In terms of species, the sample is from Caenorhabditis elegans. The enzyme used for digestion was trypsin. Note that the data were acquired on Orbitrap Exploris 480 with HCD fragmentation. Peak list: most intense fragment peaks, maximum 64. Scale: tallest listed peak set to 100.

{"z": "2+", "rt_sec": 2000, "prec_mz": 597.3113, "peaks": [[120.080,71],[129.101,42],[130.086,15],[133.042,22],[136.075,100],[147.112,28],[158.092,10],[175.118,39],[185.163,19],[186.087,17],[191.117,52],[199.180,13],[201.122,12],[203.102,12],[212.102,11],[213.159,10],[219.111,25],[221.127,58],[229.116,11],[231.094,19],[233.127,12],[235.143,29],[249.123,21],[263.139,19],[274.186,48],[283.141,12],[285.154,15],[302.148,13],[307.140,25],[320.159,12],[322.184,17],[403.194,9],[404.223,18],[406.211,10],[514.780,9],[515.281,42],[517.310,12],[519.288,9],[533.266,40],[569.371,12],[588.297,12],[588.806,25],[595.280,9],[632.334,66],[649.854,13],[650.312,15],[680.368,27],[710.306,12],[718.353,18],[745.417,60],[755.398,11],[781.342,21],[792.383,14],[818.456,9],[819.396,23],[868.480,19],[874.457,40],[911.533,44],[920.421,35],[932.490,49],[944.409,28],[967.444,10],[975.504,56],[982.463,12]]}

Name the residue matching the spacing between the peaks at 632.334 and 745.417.
The spacing comes out at 113.083. That corresponds to leucine or isoleucine (L/I), residue mass 113.084.

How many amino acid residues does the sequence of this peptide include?
It has 10 residues.

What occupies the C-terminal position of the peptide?
Arginine, written R.

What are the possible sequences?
{"AFTELVETQR": 0.99}

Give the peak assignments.
| m/z | ion |
|---|---|
| 120.080 | imm(F) |
| 158.092 | y1-NH3 |
| 175.118 | y1 |
| 191.117 | a2 |
| 219.111 | b2 |
| 302.148 | b3-H2O |
| 320.159 | b3 |
| 404.223 | y3 |
| 533.266 | y4 |
| 588.297 | p-H2O^2 |
| 632.334 | y5 |
| 745.417 | y6 |
| 874.457 | y7 |
| 975.504 | y8 |